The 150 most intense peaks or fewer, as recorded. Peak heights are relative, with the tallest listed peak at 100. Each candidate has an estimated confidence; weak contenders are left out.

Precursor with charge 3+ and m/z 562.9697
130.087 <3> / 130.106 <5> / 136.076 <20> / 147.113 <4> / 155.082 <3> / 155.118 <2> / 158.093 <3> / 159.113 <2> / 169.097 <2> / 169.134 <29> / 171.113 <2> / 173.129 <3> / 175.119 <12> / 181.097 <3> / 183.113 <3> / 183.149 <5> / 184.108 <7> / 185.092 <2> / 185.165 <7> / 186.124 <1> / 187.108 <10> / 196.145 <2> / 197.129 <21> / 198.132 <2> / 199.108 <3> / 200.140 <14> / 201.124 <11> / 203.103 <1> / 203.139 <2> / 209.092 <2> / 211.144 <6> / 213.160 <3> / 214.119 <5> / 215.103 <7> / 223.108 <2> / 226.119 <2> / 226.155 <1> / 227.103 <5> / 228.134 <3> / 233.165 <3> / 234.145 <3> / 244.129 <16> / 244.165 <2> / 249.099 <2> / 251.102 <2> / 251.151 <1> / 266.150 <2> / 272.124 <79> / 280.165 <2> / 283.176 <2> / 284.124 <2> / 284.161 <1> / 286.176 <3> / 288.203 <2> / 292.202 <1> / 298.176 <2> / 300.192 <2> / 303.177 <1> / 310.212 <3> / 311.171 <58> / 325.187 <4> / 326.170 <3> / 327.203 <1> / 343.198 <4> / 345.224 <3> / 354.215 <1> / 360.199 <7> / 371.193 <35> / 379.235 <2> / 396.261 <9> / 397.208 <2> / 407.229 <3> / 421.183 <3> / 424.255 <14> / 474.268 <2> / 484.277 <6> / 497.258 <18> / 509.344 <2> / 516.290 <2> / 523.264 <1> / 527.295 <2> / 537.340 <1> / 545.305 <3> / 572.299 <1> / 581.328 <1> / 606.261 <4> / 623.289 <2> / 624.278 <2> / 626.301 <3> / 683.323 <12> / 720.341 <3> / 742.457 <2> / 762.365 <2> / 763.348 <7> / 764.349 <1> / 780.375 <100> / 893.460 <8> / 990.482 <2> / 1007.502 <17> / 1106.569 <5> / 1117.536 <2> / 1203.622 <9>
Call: (+57.02)-VDVLPVNLPGEHGQR
Probability: 75%
Measured neutral mass: 1685.887 Da
Peak labels: int(PG) = 155.082, y1-NH3 = 158.093, int(PV-CO) = 169.134, y1 = 175.119, int(LP-CO) = 183.149, int(VL-CO) = 185.165, int(VN-CO) = 186.124, int(DV-CO) = 187.108, int(PV) = 197.129, int(PV)+i = 198.132, int(NL-CO) = 200.140, int(LP) = 211.144, int(VL) = 213.160, int(VN) = 214.119, int(DV) = 215.103, int(NL) = 228.134, a2 = 244.129, b2 = 272.124, int(PGE) = 284.124, y2 = 303.177, int(VLP) = 310.212, int(PVN) = 311.171, int(NLP) = 325.187, int(VNL) = 327.203, a3 = 343.198, y3 = 360.199, b3 = 371.193, int(LPGE) = 397.208, int(PGEH) = 421.183, int(LPVN) = 424.255, b4 = 484.277, y4 = 497.258, b5 = 581.328, int(PGEHGQ) = 606.261, y5 = 626.301, y6 = 683.323, y7-H2O = 762.365, y7-NH3 = 763.348, y7-NH3+i = 764.349, y7 = 780.375, y8 = 893.460, y9-NH3 = 990.482, y9 = 1007.502, y10 = 1106.569, y11 = 1203.622

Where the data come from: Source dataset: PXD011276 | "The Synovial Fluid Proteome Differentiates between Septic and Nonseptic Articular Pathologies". Material from Equus caballus was analysed. enzyme=trypsin. Data acquired on Q Exactive.